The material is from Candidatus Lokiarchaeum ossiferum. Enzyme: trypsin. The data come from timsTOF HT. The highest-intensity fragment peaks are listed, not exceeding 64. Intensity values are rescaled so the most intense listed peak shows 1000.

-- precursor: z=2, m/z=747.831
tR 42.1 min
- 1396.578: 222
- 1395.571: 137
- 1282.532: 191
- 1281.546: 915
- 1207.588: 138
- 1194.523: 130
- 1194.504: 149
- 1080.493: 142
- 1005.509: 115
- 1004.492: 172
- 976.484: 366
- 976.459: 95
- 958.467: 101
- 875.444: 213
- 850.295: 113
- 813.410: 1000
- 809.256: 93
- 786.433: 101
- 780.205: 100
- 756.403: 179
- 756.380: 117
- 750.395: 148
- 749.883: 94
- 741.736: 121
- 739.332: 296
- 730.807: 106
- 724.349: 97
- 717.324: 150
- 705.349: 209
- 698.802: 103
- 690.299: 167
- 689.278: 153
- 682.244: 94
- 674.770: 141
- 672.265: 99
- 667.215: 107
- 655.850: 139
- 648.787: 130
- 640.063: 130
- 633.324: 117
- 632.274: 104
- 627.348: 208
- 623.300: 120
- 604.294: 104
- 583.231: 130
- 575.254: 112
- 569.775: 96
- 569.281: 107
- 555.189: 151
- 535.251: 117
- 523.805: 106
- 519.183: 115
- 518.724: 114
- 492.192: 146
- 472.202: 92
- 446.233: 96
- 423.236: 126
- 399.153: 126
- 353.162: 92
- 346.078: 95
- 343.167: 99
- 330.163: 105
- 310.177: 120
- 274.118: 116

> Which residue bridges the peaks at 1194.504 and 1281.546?
Delta = 87.042; match: serine (S) (residue mass 87.032).

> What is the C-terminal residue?
Residue: lysine (K).

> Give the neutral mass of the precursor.
The neutral mass is 1493.647 Da, from (m/z − 1.00728) × 2.

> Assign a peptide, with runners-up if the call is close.
VNSDCYGEGFLYK [confident]

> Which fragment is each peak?
310.18,y2
399.15,b4-NH3
519.18,b5
627.35,y5
632.27,y11-H2O^2+
682.24,b6
739.33,prec-NH3^2+
756.40,y6
813.41,y7
850.30,b8-H2O
958.47,y8-H2O
976.48,y8
1194.50,y10
1281.55,y11
1395.57,y12
1396.58,y12 iso1